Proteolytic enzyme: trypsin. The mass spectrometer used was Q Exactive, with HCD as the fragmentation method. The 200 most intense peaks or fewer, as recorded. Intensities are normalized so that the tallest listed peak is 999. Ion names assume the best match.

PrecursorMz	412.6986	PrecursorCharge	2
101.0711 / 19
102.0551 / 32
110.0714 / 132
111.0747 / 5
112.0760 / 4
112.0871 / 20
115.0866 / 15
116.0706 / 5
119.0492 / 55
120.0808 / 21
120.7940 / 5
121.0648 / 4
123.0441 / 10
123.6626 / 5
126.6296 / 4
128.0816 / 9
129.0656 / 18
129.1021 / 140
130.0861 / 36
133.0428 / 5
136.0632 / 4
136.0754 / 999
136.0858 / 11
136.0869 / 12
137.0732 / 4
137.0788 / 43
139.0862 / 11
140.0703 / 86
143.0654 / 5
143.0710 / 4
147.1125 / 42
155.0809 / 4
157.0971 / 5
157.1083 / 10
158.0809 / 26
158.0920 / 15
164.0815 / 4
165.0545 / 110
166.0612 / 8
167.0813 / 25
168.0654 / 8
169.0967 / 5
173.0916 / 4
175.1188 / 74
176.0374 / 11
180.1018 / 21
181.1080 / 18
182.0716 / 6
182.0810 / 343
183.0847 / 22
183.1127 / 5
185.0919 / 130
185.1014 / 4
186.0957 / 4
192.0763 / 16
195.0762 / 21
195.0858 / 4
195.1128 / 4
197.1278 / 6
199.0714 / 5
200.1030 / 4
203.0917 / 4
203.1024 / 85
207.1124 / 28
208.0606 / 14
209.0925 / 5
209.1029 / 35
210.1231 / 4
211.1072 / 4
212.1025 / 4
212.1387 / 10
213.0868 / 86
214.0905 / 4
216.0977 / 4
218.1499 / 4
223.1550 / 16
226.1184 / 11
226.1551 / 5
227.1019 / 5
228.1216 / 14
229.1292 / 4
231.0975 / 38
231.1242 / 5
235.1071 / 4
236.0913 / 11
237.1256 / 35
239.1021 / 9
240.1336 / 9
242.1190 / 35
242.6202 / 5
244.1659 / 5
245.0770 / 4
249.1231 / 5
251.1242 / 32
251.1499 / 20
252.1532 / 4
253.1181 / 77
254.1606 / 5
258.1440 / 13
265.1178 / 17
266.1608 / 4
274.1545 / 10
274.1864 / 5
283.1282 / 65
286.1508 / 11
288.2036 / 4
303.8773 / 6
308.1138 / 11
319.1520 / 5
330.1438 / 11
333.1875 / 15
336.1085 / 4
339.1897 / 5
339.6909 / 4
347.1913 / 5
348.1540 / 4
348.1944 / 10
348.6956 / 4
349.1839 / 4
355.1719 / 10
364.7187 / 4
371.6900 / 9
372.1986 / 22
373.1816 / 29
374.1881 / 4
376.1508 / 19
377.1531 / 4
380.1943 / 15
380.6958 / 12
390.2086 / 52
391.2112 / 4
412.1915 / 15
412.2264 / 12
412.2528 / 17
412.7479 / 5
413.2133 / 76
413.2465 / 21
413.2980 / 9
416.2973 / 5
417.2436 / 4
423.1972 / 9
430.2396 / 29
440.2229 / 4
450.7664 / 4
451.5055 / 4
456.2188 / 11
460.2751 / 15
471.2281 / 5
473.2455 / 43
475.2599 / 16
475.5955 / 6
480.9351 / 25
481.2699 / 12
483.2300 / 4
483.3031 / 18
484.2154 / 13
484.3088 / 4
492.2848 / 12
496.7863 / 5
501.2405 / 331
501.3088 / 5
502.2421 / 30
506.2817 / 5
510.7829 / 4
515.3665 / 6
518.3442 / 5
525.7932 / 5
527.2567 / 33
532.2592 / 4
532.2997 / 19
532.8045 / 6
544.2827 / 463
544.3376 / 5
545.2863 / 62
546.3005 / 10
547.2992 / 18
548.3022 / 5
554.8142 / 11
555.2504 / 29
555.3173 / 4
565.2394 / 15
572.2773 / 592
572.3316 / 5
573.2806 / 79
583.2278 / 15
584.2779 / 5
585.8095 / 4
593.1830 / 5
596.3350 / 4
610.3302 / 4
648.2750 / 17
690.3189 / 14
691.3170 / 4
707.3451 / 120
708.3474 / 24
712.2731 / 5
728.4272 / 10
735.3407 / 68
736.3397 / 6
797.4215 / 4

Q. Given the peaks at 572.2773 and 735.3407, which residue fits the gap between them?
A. Peak-to-peak difference 163.0634; matches tyrosine (Y), residue mass 163.0633.

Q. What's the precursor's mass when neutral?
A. 823.383 Da, where the mass equals 2 times (m/z − 1.00728).

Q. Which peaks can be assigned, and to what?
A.
253.1181 y2 +YA
286.1508 b2 +RE
373.1816 b3 +S
501.2405 b4 +Q
251.1242 b4(2+)
572.2773 b5 +A
735.3407 b6 +Y
235.1071 y2-18
355.1719 b3-18
483.2300 b4-18
484.2154 b4-17
242.1190 b4-18(2+)
555.2504 b5-17
473.2455 a4
544.2827 a5
707.3451 a6
200.1030 QA internal
216.0977 SQ internal
101.0711 imm(Q)
102.0551 imm(E)
112.0871 imm(R-17)
136.0754 imm(Y)
242.6202 b4-18(2+) 13C
374.1881 b3 13C
502.2421 b4 13C
545.2863 a5 13C
573.2806 b5 13C
708.3474 a6 13C
736.3397 b6 13C

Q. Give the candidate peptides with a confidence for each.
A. RESQAYA, probable

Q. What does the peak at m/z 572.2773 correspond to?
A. m/z 572.2773, ion b5, the first 5 residues (RESQA), charge 1+.

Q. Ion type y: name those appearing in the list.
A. y2.

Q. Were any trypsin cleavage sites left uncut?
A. Count: 1. Location: after R1.